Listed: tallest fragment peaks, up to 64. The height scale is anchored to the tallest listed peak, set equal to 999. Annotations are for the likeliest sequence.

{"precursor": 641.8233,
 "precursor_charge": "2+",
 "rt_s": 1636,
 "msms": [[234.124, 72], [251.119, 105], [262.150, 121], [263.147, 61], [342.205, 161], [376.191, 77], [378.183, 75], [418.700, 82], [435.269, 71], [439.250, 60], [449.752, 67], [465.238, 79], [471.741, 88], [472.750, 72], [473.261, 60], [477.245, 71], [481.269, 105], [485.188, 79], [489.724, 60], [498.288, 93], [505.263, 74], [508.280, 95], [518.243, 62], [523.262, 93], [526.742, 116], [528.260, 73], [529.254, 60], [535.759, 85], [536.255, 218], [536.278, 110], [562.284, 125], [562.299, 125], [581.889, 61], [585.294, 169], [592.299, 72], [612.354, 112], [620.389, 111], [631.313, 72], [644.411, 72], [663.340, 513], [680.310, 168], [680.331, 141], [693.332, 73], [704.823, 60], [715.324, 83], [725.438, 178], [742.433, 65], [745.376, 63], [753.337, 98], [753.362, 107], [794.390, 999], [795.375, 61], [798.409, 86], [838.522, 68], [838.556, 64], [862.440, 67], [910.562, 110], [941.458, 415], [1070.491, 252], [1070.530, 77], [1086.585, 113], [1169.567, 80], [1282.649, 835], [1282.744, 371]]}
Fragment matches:
- y4, 505.263
- y5 +G, 562.284
- y6 +T, 663.340
- y7 +M, 794.390
- y8 +F, 941.458
- y9 +E, 1070.491
- y9(2+), 535.759
- y10 +V, 1169.567
- y10(2+), 585.294
- b3 +LVE, 342.205
- y9-18(2+), 526.742
- precursor, 1282.649
Leading candidate: LVEFMTGKDDK
How sure: 0.99
Modified residues: none; Formula: C56H91N13O19S; Calculated monoisotopic mass: 1281.6275 Da; Precursor mass error: +3.6 ppm; Matched intensity: 44%; Cleavages seen: 7 of 10; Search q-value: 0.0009; Observed mass: 1281.632 Da; Stretches of unproven order: K8-K11

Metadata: Organism of origin: Arabidopsis thaliana. Experimental condition: material: seedlings; time: 10 days; extract: anti-GFP immunoprecipitation. The protease used was trypsin. Spectra from timsTOF Pro, fragmentation method CID.